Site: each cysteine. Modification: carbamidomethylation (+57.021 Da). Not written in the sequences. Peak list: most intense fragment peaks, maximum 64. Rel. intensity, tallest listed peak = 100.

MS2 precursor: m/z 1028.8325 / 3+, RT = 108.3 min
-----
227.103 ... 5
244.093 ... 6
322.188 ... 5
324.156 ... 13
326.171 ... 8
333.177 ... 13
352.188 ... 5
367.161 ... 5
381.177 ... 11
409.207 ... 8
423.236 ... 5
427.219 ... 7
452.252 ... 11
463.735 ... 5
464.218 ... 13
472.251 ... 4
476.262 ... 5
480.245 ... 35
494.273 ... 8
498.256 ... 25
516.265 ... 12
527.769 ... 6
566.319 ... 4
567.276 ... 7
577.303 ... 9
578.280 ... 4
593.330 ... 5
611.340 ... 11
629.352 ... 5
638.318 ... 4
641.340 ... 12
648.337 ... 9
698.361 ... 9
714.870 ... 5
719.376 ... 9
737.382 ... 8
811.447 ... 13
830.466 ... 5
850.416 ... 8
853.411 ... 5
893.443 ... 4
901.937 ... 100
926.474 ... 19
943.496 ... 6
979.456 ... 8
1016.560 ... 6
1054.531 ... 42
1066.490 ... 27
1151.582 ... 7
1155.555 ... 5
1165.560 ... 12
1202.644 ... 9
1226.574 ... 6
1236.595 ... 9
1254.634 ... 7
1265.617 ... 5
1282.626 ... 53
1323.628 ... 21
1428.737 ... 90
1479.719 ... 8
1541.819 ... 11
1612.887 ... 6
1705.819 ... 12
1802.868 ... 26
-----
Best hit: ALHTAFGLDQPMPPEGVSAVSEMAALMGEK - 0.99
PTMs: none; Chemical formula: C134H214N34O43S3; Calculated mass: 3083.4766 Da; Bonds covered: 23 of 29; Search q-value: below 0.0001; From protein: Aspartokinase (MXAN_3466, Q1D6R0); Position in protein: 395-424; Taxon: Myxococcus xanthus; Residues the ladder does not order: A1-H3, P14-E15, G16-V17, G28-K30
Assignments:
-----
227.103 ... 5 "internal PE"
244.093 ... 6 "internal DQ"
322.188 ... 5 "b3"
324.156 ... 13 "internal PPE"
326.171 ... 8 "unknown"
333.177 ... 13 "y3"
352.188 ... 5 "unknown"
367.161 ... 5 "unknown"
381.177 ... 11 "internal PPEG"
409.207 ... 8 "unknown"
423.236 ... 5 "b4"
427.219 ... 7 "unknown"
452.252 ... 11 "unknown"
463.735 ... 5 "unknown"
464.218 ... 13 "y4"
472.251 ... 4 "unknown"
476.262 ... 5 "b5-H2O"
480.245 ... 35 "internal PPEGV"
494.273 ... 8 "b5"
498.256 ... 25 "unknown"
516.265 ... 12 "unknown"
527.769 ... 6 "b10++"
566.319 ... 4 "unknown"
567.276 ... 7 "internal PPEGVS"
577.303 ... 9 "y5"
578.280 ... 4 "unknown"
593.330 ... 5 "unknown"
611.340 ... 11 "unknown"
629.352 ... 5 "unknown"
638.318 ... 4 "unknown"
641.340 ... 12 "b6"
648.337 ... 9 "y6"
698.361 ... 9 "b7"
714.870 ... 5 "unknown"
719.376 ... 9 "y7"
737.382 ... 8 "unknown"
811.447 ... 13 "b8"
830.466 ... 5 "unknown"
850.416 ... 8 "y8"
853.411 ... 5 "y17++"
893.443 ... 4 "unknown"
901.937 ... 100 "y18++"
926.474 ... 19 "b9"
943.496 ... 6 "unknown"
979.456 ... 8 "y9"
1016.560 ... 6 "unknown"
1054.531 ... 42 "b10"
1066.490 ... 27 "y10"
1151.582 ... 7 "b11"
1155.555 ... 5 "unknown"
1165.560 ... 12 "y11"
1202.644 ... 9 "unknown"
1226.574 ... 6 "unknown"
1236.595 ... 9 "y12"
1254.634 ... 7 "a12"
1265.617 ... 5 "unknown"
1282.626 ... 53 "b12"
1323.628 ... 21 "y13"
1428.737 ... 90 "unknown"
1479.719 ... 8 "y15"
1541.819 ... 11 "unknown"
1612.887 ... 6 "unknown"
1705.819 ... 12 "y17"
1802.868 ... 26 "y18"
-----

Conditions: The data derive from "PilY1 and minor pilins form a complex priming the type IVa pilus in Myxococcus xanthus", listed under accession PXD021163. The sample was sourced from Myxococcus xanthus DK 1622. Sample details: strain: DK1622 derivative. For digestion, trypsin was used. Spectra were acquired on Q Exactive.